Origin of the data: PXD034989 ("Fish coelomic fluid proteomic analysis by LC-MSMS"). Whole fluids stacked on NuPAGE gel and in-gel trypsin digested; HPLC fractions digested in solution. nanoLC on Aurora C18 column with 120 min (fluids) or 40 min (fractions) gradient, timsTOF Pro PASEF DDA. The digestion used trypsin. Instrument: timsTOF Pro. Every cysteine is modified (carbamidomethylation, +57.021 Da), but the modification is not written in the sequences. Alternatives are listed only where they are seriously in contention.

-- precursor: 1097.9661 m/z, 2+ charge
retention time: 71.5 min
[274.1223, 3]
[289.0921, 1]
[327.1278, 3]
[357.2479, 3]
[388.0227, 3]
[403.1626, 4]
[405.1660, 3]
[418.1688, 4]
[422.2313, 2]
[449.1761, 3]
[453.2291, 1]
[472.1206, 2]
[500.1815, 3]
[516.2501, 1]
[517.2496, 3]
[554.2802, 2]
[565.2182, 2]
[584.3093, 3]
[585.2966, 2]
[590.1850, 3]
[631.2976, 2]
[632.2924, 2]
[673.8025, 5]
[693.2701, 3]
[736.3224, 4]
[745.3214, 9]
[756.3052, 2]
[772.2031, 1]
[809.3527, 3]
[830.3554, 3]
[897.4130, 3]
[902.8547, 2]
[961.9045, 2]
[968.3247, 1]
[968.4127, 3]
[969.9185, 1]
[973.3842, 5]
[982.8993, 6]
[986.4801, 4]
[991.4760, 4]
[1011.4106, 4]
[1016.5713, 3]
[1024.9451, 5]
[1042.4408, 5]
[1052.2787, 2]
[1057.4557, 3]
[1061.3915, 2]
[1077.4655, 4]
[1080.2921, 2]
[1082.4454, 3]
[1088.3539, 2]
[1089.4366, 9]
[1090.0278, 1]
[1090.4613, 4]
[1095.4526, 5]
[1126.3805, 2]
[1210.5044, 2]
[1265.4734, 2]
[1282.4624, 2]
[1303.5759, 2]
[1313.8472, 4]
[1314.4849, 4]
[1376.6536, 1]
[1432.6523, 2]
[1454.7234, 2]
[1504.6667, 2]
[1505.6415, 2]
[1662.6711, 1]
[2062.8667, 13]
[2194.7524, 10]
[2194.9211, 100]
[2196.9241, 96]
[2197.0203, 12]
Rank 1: CLEINDFVHVM(+15.99)ENEGCVN - probable
Theoretical neutral mass: 2193.9129 Da | Precursor mass error: +2.1 ppm | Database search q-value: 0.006 | Precursor neutral mass: 2193.918 Da
What each peak is: 2194.9211: parent, 2062.8667: b_17, 745.3214: b_6, 1089.4366: parent-17^2+, 973.3842: b_16-18^2+, 403.1626: b_3, 809.3527: b_13^2+, 274.1223: b_2, 449.1761: y_4, 516.2501: b_4, 1662.6711: y_14-17